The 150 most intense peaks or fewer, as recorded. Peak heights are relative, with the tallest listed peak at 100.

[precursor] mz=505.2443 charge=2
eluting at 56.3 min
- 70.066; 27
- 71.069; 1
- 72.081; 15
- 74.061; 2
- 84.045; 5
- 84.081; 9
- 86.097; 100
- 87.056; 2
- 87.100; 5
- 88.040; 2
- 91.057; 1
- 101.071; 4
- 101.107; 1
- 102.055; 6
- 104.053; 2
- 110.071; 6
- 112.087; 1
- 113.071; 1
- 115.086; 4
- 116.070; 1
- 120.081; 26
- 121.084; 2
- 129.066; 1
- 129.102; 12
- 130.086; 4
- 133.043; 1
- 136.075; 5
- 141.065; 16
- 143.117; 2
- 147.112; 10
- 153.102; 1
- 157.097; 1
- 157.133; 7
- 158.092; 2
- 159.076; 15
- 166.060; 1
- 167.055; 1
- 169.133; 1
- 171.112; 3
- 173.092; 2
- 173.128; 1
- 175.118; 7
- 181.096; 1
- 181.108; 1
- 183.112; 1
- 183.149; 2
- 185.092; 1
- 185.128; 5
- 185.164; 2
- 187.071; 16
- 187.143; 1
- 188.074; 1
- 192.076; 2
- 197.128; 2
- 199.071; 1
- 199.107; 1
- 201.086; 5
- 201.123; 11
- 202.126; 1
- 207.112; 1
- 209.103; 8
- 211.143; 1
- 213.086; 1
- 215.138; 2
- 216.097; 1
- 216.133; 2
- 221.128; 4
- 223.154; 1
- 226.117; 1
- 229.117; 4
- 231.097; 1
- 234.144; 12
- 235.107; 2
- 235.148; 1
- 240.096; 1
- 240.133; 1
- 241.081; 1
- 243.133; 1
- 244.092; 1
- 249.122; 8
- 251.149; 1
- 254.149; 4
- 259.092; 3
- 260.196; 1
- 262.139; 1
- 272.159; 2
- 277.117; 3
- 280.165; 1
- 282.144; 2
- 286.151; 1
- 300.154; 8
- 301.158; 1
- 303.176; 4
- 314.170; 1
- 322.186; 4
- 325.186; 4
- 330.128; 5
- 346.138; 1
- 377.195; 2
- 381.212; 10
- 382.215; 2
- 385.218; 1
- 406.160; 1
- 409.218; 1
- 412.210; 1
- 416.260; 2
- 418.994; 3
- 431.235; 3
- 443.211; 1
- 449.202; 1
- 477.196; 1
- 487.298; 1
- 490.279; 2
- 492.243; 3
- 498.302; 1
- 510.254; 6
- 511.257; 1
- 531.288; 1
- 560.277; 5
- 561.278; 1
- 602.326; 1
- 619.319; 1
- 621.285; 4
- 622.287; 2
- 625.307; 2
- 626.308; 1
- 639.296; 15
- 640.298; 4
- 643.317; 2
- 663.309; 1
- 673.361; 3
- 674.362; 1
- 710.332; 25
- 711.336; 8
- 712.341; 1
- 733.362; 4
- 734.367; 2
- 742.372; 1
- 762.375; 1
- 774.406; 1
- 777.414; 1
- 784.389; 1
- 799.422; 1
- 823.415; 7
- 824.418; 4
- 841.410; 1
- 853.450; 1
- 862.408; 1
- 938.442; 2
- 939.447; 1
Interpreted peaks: 147.11 (y1+) | 234.14 (y2+) | 381.21 (y3+) | 510.25 (y4+) | 639.30 (y5+) | 710.33 (y6+) | 823.42 (y7+) | 412.21 (y7++) | 938.44 (y8+) | 187.07 (b2+) | 300.15 (b3+) | 129.10 (y1-H2O+) | 130.09 (y1-NH3+) | 216.13 (y2-H2O+) | 492.24 (y4-H2O+) | 621.29 (y5-H2O+) | 282.14 (b3-H2O+) | 159.08 (a2+) | 272.16 (a3+) | 157.13 (int. LA-CO) | 173.09 (int. AE-CO) | 185.13 (int. LA) | 201.09 (int. AE) | 201.12 (int. DL-CO) | 207.11 (int. FS-CO) | 229.12 (int. DL) | 231.10 (int. EE-CO) | 235.11 (int. FS) | 241.08 (int. EE-H2O) | 249.12 (int. EF-CO) | 259.09 (int. EE) | 277.12 (int. EF) | 314.17 (int. LAE) | 330.13 (int. AEE) | 406.16 (int. EEF) | 443.21 (int. LAEE) | 477.20 (int. AEEF) | 84.05 (imm E-H2O) | 84.08 (imm K-NH3) | 86.10 (imm L/I) | 88.04 (imm D) | 101.11 (imm K) | 102.06 (imm E) | 120.08 (imm F) | 87.10 (imm L/I M+1) | 121.08 (imm F M+1) | 188.07 (b2+ M+1) | 202.13 (int. DL-CO M+1) | 235.15 (y2+ M+1) | 301.16 (b3+ M+1) | 382.22 (y3+ M+1) | 511.26 (y4+ M+1) | 622.29 (y5-H2O+ M+1) | 640.30 (y5+ M+1) | 711.34 (y6+ M+1) | 712.34 (y6+ M+2) | 824.42 (y7+ M+1) | 939.45 (y8+ M+1)
Peptide: ADLAEEFSK
Assignment confidence: firm, 99%
Calculated mass: 1008.4764 Da
Bond coverage: 8 of 8
From protein: E2 ubiquitin-conjugating enzyme (ube2l3a, A0A671TQB6)
Position in protein: 123-131
Measured neutral mass: 1008.474 Da

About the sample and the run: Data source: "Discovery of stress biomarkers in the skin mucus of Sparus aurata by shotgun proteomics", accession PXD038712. Sample source (organism): Sparus aurata. Sample details: material: skin mucus; treatment: hypoxia. Digestion: trypsin. MS instrument: Q Exactive.